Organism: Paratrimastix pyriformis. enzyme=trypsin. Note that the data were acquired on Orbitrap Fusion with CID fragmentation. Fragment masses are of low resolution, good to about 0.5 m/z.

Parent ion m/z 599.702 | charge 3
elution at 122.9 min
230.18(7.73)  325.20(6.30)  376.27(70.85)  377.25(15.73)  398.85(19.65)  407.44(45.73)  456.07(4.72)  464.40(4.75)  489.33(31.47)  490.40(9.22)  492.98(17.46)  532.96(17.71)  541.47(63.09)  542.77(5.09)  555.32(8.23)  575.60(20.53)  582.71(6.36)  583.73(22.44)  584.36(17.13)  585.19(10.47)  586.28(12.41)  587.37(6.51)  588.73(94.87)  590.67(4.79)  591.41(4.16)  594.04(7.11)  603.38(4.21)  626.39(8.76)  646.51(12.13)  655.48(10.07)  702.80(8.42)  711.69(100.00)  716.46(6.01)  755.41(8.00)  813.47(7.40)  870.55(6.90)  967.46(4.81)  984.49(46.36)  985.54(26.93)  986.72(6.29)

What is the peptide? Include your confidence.
[TMT6plex]-ILVAEDNPINLK[TMT6plex]
ID confidence: 0.99

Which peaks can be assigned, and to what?
- y(1), 376.27
- y(2), 489.33
- y(3), 603.38
- y(4), 716.46
- y(5), 813.47
- y(5)(2+), 407.44
- y(6)(2+), 464.40
- y(8)(2+), 586.28
- b(3), 555.32
- b(4), 626.39
- b(5), 755.41
- b(6), 870.55
- b(7), 984.49
- b(7)(2+), 492.98
- b(8)(2+), 541.47
- b(11)(2+), 711.69
- b(7)-NH3, 967.46
- b(9)-H2O(2+), 588.73
- y(1) 13C, 377.25
- y(2) 13C, 490.40
- b(7) 13C, 985.54

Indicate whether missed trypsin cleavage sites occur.
Zero.

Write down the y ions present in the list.
y1, y2, y3, y4, y5, y6 and y8.

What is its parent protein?
PAS domain S-box protein (PAPYR_6182, A0ABQ8UHE1), residues 1412 to 1423.